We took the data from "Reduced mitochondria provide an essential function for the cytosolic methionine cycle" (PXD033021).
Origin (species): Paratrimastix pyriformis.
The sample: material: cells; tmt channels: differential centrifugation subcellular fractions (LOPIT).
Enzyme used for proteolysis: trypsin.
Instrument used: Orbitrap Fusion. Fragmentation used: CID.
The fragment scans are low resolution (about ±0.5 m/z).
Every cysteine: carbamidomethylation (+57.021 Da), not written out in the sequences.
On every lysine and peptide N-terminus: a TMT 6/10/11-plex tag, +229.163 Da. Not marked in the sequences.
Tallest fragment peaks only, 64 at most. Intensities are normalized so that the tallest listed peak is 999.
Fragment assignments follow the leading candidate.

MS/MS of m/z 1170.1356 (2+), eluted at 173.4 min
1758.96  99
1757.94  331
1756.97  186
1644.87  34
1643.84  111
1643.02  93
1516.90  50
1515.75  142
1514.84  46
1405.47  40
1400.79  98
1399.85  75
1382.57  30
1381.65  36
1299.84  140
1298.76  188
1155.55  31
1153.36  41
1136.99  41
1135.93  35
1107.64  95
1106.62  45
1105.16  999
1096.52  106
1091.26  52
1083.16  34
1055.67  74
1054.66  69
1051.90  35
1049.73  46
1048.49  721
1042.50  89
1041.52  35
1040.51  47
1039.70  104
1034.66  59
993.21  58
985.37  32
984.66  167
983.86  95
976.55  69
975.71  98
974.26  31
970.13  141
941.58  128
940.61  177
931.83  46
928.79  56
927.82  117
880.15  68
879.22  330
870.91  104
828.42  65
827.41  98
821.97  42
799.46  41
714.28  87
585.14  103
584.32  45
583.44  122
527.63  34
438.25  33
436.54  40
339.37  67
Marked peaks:
y(5) 583.44
b(2) +HA 438.25
b(4) +FE 714.28
b(5) +I 827.41
b(7) +IN 1054.66
b(9) +LM 1298.76
b(11) +TD 1514.84
b(12) +Q 1643.02
b(12)^2 821.97
b(13) +N 1756.97
b(13)^2 879.22
b(14)^2 +P 927.82
b(16)^2 +IQ 1048.49
y(10)-NH3 1155.55
a(1) 339.37
a(5) 799.46
b(6) or y(8) 940.61
y(5)+i 584.32
b(5)+i 828.42
b(9)+i 1299.84
b(12)+i 1643.84
Peptide matches:
* HAFEIINLMTDQNPIQIL (99%)
PTMs: only the fixed ones
Precursor mass error: +0.4 ppm
Explained intensity: 40%
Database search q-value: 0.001
Species: Paratrimastix pyriformis
Peptide ends: one end was not made by the enzyme